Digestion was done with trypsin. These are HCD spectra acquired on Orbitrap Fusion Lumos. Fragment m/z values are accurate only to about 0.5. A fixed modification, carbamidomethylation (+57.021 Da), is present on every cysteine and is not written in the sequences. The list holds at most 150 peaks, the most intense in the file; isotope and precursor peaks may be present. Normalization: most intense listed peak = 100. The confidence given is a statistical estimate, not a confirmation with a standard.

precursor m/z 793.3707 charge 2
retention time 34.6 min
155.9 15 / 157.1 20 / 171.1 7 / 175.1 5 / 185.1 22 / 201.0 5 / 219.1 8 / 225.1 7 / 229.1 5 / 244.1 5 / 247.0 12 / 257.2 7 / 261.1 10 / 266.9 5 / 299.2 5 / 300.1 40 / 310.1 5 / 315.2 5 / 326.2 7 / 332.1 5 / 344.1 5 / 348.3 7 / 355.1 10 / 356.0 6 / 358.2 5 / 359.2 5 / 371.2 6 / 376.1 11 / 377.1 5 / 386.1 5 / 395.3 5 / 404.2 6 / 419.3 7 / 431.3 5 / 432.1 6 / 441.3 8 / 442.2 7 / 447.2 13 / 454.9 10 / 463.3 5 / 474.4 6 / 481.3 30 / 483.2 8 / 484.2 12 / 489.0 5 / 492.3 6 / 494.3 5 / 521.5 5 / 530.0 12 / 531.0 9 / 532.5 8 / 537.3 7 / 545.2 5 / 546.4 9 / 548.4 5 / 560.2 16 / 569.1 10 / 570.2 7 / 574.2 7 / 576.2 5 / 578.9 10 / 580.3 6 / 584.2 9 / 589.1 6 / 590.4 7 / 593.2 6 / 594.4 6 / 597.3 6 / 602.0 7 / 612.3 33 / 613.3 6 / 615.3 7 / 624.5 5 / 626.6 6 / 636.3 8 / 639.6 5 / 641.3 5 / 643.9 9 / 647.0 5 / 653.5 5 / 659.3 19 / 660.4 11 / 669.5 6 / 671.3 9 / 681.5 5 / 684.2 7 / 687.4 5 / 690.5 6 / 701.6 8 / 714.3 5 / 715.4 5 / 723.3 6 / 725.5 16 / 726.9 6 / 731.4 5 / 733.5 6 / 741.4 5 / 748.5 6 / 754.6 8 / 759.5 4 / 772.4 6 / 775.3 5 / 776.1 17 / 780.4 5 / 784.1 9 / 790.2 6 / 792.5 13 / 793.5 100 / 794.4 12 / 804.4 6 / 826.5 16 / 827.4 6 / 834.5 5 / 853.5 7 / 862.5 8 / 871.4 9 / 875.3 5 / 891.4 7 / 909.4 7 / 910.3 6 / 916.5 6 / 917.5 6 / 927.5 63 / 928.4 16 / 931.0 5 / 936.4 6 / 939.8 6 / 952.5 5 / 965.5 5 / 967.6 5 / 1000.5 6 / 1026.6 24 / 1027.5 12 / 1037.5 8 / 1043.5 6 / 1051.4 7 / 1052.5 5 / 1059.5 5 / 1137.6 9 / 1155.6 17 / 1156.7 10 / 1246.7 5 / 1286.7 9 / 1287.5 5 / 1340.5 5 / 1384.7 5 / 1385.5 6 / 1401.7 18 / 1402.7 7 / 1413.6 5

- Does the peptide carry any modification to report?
  None.

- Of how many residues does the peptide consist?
  Its length is 14 residues.

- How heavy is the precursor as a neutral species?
  1584.727 Da, which is the difference m/z − 1.00728 multiplied by 2.

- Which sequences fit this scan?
  AIDMEVTTLMHSTH, 99%

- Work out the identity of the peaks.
  m/z 927.5: y(8)
m/z 300.1: b(3)
m/z 612.3: y(5)
m/z 481.3: y(4)
m/z 1026.6: y(9)
m/z 185.1: b(2)
m/z 157.1: a(2)
m/z 659.3: b(6)
m/z 1401.7: y(12)
m/z 1155.6: y(10)
m/z 826.5: y(7)
m/z 928.4: y(8)+i
m/z 725.5: y(6)
m/z 560.2: b(5)
m/z 1027.5: y(9)+i
m/z 1156.7: y(10)+i
m/z 643.9: y(11)(2+)
m/z 1286.7: y(11)
m/z 1137.6: y(10)-H2O
m/z 326.2: y(3)-H2O
m/z 257.2: y(2)
m/z 827.4: y(7)+i
m/z 613.3: y(5)+i
m/z 344.1: y(3)
m/z 431.3: b(4)
m/z 641.3: b(6)-H2O
m/z 463.3: y(4)-H2O
m/z 1413.6: b(13)-NH3

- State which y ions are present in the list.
  y2, y3, y4, y5, y6, y7, y8, y9, y10, y11 and y12.